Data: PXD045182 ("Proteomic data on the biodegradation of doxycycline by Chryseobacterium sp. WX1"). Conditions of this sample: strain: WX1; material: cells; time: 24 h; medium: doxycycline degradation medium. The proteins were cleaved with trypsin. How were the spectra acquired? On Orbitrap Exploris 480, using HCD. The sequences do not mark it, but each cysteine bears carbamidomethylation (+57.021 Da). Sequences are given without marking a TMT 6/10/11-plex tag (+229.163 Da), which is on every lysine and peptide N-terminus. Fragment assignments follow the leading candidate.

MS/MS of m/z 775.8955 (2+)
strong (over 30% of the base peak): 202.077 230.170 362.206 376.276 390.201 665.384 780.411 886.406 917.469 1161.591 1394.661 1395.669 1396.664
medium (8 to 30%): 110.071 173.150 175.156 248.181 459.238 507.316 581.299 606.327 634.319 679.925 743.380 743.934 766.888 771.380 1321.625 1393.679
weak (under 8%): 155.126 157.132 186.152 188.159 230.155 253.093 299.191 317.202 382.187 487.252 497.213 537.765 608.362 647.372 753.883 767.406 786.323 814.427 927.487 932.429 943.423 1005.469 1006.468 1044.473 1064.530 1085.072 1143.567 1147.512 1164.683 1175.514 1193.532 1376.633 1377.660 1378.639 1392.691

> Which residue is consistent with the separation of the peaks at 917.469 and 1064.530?
The step is 147.061; phenylalanine (F) has residue mass 147.068 and matches it.

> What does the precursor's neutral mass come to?
M = (m/z − 1.00728) × 2 = 1549.776 Da.

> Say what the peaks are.
y1+ +K	376.276
y2+ +M	507.316
y3+ +T	608.362
y4+ +G	665.384
y5+ +N(deam)	780.411
y6+ +H	917.469
y6++	459.238
y7+ +F	1064.530
y8+ +P	1161.591
y8++	581.299
b1+ +C	390.201
b2+ +P	487.252
b3+ +F	634.319
b4+ +H	771.380
b5+ +N(deam)	886.406
b6+ +G	943.423
b7+ +T	1044.473
b8+ +M	1175.514
y4-H2O+	647.372
a1+	362.206
a3+	606.327
a4+	743.380
a8+	1147.512
precursor-H2O++	766.888
int. HN(deam)	253.093
int. PFH	382.187
int. PFHN(deam)	497.213
immonium H	110.071
whole tag	230.170

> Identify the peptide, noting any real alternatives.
{"CPFHN(deam)GTMK": "99%"}

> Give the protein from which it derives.
Catalase-peroxidase (katG, A0A411DK29, Chryseobacterium indologenes), residues 11 to 19 (not unique: other genes encoding it, 1).

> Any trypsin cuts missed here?
None were missed.

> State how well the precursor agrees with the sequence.
-1.5 ppm, based on a calculated m/z of 775.8966.

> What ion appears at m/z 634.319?
At m/z 634.319 the ion is b3+, which denotes the first 3 residues (CPF), charge 1+.